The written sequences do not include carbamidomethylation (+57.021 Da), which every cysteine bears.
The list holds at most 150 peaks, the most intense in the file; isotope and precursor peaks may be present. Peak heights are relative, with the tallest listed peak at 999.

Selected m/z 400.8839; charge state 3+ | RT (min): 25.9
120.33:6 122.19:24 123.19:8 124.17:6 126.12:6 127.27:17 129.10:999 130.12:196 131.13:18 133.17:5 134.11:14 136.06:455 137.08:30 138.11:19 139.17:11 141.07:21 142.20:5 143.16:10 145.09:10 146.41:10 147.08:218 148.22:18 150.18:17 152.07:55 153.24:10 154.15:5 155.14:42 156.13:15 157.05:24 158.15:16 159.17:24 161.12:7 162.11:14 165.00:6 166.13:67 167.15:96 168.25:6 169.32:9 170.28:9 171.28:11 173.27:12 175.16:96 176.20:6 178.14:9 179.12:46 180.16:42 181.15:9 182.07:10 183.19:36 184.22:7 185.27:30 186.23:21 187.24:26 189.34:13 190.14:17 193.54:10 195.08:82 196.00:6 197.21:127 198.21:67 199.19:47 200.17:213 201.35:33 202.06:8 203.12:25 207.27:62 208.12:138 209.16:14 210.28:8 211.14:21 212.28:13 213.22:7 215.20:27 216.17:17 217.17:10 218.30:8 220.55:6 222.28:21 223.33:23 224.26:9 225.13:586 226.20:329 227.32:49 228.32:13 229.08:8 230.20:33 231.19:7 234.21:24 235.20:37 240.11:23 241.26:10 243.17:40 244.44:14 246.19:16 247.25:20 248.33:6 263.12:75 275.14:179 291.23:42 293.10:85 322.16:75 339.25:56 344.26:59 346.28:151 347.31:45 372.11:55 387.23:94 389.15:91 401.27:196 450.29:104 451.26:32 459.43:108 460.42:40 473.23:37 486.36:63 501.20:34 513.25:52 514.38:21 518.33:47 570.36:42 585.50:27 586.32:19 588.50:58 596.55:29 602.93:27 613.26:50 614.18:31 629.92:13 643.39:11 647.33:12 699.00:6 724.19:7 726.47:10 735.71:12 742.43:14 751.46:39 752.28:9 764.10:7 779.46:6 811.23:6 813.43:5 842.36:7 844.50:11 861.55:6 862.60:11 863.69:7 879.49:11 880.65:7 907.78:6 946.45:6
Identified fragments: 129.10 (y1-H2O) | 136.06 (imm. Y) | 147.08 (y1) | 197.21 (a2 or y5³⁺) | 225.13 (b2) | 275.14 (y2) | 322.16 (b3) | 346.28 (y3) | 450.29 (b4) | 451.26 (b4 M+1) | 459.43 (y4) | 460.42 (y4 M+1) | 588.50 (y5) | 613.26 (b5) | 751.46 (y6) | 752.28 (y6 M+1)
Candidate peptides:
1) SHPQYEIAKK, 0.99
Molecular formula: C54H85N15O16
Mass error: -0.0 ppm
Intensity explained: 44%
Bonds covered: 8 of 9
Precursor neutral mass: 1199.630 Da
Order not shown by the fragments: S1-H2

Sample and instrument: Sample from Flavobacterium sp. 316. Sample conditions: strain: DSM2064 (UW101); treatment: phosphate replete; dose: 1.4 mM KH2PO4; medium: Minimal A medium with glucose. The peptides come from proteins digested with trypsin. The instrument was Orbitrap Fusion ETD. MS2 resolution: low (0.5 m/z tolerance).